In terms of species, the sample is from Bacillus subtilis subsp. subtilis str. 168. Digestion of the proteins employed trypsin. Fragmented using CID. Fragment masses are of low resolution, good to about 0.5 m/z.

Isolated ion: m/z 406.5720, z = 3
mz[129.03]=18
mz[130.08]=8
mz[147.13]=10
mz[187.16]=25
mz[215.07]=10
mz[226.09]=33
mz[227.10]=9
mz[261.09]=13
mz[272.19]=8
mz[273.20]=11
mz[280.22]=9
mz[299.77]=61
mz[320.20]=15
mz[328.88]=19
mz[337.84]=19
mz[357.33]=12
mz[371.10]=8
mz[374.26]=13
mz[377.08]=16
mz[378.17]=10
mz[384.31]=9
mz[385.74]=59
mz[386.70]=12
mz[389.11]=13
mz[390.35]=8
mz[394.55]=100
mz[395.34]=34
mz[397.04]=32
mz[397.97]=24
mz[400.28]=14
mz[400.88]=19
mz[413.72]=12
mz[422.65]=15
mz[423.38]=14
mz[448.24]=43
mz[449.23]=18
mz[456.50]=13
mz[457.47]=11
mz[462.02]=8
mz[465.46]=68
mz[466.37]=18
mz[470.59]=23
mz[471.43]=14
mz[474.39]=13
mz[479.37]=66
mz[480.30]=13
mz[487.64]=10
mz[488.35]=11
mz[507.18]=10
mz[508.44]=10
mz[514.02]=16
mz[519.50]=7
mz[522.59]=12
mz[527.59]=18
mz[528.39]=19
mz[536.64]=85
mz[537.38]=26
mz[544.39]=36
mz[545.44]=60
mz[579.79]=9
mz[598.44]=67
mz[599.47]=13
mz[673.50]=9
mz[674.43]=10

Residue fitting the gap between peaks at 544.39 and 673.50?
Observed difference: 129.11. Matching residue: glutamate (E). Residue mass: 129.04.

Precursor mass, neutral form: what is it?
Taking the proton mass 1.00728 off the m/z and then multiplying by 3 gives 1216.694 Da.

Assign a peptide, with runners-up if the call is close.
- RYKPEGLINK [almost certain]

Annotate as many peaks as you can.
  147.13 y1
  261.09 y2
  320.20 b2
  374.26 y3
  385.74 y7^2
  400.88 precursor-18^3
  448.24 b3
  449.23 b3 iso1
  479.37 b8^2
  536.64 b9^2
  544.39 y5
  545.44 b4
  673.50 y6
  674.43 b5

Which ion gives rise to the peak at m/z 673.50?
You are looking at y6 at m/z 673.50, which corresponds to the last 6 residues (EGLINK), charge 1+.

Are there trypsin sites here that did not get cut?
Yes; the enzyme missed 1, after R1.

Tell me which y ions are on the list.
y1, y2, y3, y5, y6 and y7.